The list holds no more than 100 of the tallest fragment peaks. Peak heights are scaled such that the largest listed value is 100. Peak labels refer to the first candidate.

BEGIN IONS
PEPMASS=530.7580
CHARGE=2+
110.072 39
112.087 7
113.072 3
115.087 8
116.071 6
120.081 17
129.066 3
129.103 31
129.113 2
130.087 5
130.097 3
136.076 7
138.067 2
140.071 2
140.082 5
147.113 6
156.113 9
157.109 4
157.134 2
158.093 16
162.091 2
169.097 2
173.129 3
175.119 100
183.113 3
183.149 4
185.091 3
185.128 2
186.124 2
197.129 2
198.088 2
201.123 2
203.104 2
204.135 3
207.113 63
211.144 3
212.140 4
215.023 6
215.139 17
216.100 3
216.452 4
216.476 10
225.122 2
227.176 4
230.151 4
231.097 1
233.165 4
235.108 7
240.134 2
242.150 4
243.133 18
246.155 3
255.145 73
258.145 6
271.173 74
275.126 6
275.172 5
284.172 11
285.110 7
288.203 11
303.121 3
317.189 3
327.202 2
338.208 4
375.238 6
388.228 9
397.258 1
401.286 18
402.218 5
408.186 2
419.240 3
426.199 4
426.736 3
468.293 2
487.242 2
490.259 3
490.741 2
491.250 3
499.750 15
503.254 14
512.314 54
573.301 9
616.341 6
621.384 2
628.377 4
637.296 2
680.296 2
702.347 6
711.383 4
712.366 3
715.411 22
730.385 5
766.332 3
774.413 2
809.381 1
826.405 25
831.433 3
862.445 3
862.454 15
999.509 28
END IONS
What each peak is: 147.113 -> y1, 284.172 -> y2, 397.258 -> y3, 468.293 -> y4, 711.383 -> y6, 826.405 -> y7, 487.242 -> y8(2+), 235.108 -> b2, 129.103 -> y1-H2O, 130.087 -> y1-NH3, 809.381 -> y7-NH3, 207.113 -> a2, 110.072 -> immonium H, 120.081 -> immonium F
Top hit: SFDDQALHK
Reliability: 99%
Alternative assignments: none close
PTMs: none; Error: +2.8 ppm; Backbone bonds with an ion: 7 of 8; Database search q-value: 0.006; Protein: Sucrose-phosphate synthase (LOC100828234, I1IMD8); Position in protein: 72-80; Neutral mass: 1059.501 Da; Order not fixed by the main ion series: D4-Q5

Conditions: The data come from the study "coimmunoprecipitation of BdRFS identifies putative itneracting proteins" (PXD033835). The analysed material came from Brachypodium distachyon. The sample: material: leaf; health: healthy; extract: co-immunoprecipitation eluate, in-gel trypsin digest. The sample was digested using trypsin. Spectra were acquired on Q Exactive HF. Peaks come from MaxQuant's processed lists, in which most multiply charged fragments are given as 1+.